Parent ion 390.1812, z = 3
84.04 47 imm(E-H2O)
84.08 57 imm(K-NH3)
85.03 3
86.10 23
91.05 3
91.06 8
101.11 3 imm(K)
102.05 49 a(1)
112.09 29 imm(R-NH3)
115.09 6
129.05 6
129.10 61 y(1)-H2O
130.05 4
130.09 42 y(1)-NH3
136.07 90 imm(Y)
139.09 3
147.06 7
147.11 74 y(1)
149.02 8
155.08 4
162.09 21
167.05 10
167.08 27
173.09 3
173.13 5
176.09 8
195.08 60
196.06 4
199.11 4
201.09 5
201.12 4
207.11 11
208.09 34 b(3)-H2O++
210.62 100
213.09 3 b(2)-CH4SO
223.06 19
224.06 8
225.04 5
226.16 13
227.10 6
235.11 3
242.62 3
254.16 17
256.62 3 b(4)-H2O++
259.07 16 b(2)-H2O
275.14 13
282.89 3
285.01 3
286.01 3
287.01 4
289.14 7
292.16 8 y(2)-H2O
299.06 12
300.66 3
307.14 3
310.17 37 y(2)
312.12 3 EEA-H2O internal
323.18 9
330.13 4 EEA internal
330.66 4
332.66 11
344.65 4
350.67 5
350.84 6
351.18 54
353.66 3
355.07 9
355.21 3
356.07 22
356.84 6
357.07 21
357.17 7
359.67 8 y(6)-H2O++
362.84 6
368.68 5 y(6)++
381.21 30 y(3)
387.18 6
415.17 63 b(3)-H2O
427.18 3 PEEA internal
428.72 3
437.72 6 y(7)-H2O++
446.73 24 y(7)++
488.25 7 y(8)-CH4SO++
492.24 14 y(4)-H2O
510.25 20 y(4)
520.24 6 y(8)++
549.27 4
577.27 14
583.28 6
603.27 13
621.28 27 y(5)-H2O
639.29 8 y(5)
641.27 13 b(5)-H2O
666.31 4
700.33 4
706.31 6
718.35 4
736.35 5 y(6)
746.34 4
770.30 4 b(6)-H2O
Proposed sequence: EM[Oxidation]RPEEAYK
Posterior probability: 0.99
Modifications: oxidation on M2
Chemical formula: C49H77N13O18S
Monoisotopic mass: 1167.5230 Da
Error: -1.1 ppm
Matched intensity: 53%
Cleavages seen: 8 of 8
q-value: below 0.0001
From protein: Periplakin (PPL, A0A671V0I1)
Protein positions: 1670-1678
Observed mass: 1167.522 Da

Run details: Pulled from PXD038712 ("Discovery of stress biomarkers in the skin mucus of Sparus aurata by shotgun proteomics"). The specimen is from Sparus aurata. Sample details: material: skin mucus; treatment: hypoxia. Digestion enzyme: trypsin. The spectra were recorded on Q Exactive.